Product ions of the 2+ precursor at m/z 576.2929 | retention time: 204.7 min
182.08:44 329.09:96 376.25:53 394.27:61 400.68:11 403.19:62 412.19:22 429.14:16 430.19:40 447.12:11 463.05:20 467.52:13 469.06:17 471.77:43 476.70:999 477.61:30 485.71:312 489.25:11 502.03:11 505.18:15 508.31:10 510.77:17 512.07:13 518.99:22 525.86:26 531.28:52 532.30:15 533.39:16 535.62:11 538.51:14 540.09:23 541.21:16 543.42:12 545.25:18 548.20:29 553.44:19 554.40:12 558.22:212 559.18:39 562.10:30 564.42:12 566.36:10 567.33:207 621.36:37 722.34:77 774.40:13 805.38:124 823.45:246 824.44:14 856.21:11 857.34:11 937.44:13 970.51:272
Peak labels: 182.08 is y(1); 329.09 is y(2); 430.19 is y(3); 531.28 is y(4); 621.36 is b(3); 722.34 is b(4); 823.45 is b(5); 970.51 is b(6); 412.19 is y(3)-18; 805.38 is b(5)-18; 567.33 is prec-18^2; 532.30 is y(4) iso1; 824.44 is b(5) iso1
Rank 1: [TMT6plex]-DYLTTFY (confidence 0.98)
Calculated monoisotopic mass: 1150.5749 Da; Mass error: -3.2 ppm; Bond coverage: 4 of 6; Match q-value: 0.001; Neutral mass: 1150.571 Da; Peptide ends: one end was not made by the enzyme; Order not fixed by the main ion series: D1-L3

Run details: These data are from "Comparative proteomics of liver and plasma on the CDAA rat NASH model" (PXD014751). Taxonomy: Rattus norvegicus. Sample conditions: strain: Han Wistar (RjHan:WI); time: 12 weeks on diet; diet: CDAA and CSAA animals mixed in one TMT plex. Digest: trypsin. Precursors were fragmented using CID; instrument: Orbitrap Fusion Lumos. Expect fragment mass errors of up to 0.5 m/z.